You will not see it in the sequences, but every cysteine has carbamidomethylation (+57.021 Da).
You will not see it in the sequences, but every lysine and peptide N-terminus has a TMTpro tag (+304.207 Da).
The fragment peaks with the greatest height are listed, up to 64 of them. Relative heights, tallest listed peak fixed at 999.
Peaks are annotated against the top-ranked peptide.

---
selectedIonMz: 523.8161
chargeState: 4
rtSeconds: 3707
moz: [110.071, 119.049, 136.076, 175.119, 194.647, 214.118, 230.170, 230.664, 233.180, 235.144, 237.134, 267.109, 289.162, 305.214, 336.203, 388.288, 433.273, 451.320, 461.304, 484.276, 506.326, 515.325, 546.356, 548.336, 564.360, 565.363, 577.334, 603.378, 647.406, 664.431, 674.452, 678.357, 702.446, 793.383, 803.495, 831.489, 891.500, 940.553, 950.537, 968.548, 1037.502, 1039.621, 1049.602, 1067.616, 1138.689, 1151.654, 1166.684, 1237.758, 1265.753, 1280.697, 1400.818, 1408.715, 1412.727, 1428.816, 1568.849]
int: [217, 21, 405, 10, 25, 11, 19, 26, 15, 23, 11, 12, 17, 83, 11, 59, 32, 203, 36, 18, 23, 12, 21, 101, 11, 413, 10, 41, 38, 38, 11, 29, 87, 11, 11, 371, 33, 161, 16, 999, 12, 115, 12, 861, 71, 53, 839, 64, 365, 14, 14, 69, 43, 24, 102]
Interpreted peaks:
451.320  y1
565.363  y2
664.431  y3
433.273  b1
546.356  b2
603.378  b3
702.446  b4
831.489  b5
968.548  b6
1067.616  b7
1166.684  b8
1265.753  b9
1428.816  b10
548.336  y2-17
647.406  y3-17
950.537  b6-18
1049.602  b7-18
674.452  a4
803.495  a5
940.553  a6
1039.621  a7
1138.689  a8
1237.758  a9
1400.818  a10
214.118  internal-VN
237.134  internal-HV
267.109  internal-EH
336.203  internal-HVV
110.071  immonium H
136.076  immonium Y
305.214  cleaved tag
Putative IDs:
  QIGVEHVVVYVNK, probability 99%
Mods: only the fixed ones | Elemental formula: C84[13C]14H160N20[15N]4O25 | Calculated monoisotopic mass: 2091.2338 Da | Mass error: +0.7 ppm | Share of listed intensity explained: 89% | Backbone bonds with an ion: 12 of 12 | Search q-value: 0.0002 | Residues whose order the peaks leave open: none
Another precursor seems to contribute: RAPFDLFENR, charge 3, m/z 523.62; its peaks: y1 175.119, y2 289.162, y5 678.357, y6 793.383, b5 891.500, y8 1037.502, b7 1151.654, b8 1280.697

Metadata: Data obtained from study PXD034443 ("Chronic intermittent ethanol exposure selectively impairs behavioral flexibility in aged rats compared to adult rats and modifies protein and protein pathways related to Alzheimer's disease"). Sample source (organism): Rattus norvegicus. Sample details: material: hippocampus; time: aged (70 weeks old at start); tmt mix: ethanol gavage and water gavage rats; fraction: 10. The peptides result from digestion with trypsin. The instrument used was Q Exactive HF.